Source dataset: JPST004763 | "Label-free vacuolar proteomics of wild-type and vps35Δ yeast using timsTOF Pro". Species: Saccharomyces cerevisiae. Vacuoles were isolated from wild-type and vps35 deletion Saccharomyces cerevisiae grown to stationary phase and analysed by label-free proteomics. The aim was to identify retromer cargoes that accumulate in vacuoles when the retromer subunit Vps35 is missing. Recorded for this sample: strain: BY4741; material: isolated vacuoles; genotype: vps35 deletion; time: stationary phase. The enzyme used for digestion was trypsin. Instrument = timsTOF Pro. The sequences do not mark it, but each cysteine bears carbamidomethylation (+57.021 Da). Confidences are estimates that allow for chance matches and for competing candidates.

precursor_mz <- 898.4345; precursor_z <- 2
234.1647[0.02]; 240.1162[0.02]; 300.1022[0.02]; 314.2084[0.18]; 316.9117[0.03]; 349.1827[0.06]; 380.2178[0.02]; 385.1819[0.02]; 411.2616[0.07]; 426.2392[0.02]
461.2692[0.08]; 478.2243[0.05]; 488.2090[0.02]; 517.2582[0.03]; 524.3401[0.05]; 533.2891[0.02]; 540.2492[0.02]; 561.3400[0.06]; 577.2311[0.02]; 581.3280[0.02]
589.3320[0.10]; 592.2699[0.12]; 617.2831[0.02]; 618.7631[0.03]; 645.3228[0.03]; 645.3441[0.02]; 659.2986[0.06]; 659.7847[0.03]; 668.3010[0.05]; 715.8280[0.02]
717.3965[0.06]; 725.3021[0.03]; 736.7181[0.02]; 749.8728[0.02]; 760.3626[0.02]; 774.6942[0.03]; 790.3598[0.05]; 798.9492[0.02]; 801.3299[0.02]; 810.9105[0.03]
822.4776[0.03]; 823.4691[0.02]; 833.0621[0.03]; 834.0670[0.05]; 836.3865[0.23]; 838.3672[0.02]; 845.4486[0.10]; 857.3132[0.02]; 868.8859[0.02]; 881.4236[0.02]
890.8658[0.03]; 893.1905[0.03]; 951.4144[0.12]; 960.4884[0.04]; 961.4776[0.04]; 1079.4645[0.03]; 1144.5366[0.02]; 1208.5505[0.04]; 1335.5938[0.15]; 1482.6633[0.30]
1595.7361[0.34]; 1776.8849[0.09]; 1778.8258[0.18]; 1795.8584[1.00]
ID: SILFQQQDPFNESSR
Est. probability: 0.99
PTMs: none | Elemental formula: C78H118N22O27 | Monoisotopic mass: 1794.8537 Da | Mass error: +0.4 ppm | Share of listed intensity explained: 70% | Bonds covered: 10 of 14 | Protein match: Vacuolar membrane protease (PFF1, P38244) | Position in protein: 111-125 | Neutral mass: 1794.854 Da | Order not fixed by the main ion series: S1-I2, P9-F10, S13-R15
Identified fragments:
- 314.21: b3
- 349.18: y3
- 385.18: internal QQQ
- 461.27: b4
- 478.22: y4
- 540.25: y9 2+
- 561.34: a5
- 589.33: b5
- 592.27: y5
- 659.30: y11-H2O 2+
- 659.78: y11-NH3 2+
- 668.30: y11 2+
- 717.40: b6
- 836.39: y7
- 845.45: b7
- 951.41: y8
- 960.49: b8
- 1079.46: y9
- 1335.59: y11
- 1482.66: y12
- 1595.74: y13
- 1795.86: prec